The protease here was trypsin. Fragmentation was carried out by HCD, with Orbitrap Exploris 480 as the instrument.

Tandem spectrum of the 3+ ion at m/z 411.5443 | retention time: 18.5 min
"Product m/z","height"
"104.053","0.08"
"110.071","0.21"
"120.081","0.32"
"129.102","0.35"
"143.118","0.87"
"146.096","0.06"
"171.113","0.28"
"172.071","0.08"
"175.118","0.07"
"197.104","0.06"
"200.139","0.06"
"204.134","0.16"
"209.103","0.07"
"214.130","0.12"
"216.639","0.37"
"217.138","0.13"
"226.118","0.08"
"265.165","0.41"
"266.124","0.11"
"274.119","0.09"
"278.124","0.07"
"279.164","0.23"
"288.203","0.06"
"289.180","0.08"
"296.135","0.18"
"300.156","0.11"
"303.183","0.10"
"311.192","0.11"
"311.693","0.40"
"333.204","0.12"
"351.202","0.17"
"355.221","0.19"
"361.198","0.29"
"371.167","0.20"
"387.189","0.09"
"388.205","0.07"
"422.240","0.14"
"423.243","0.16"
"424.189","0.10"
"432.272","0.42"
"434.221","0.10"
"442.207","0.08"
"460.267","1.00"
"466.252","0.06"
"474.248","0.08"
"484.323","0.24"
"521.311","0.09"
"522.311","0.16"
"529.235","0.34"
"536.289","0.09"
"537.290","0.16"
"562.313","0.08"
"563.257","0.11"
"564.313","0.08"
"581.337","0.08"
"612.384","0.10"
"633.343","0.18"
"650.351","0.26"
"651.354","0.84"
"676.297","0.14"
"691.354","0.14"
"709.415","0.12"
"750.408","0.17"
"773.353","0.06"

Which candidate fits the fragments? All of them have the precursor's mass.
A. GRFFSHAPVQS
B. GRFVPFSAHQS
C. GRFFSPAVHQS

Candidate B.

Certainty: 99%
Assigned peaks: b(4) at 460.27, a(4) at 432.27, y(5) at 529.24, imm F at 120.08, b(3) at 361.20, b(5)^2+ at 279.16, imm H at 110.07, y(3) at 371.17, internal SAH at 296.14, y(6) at 676.30, b(2) at 214.13, a(3) at 333.20, y(4)-H2O at 424.19, y(4) at 442.21, internal SAH-H2O at 278.12, b(2)-NH3 at 197.10, y(7) at 773.35
Likely co-fragmented peptide: AVEVAFGK (2+), giving b(2) at 171.11, y(2) at 204.13, b(3) at 300.16, y(3) at 351.20, y(4) at 422.24, y(5) at 521.31, y(6) at 650.35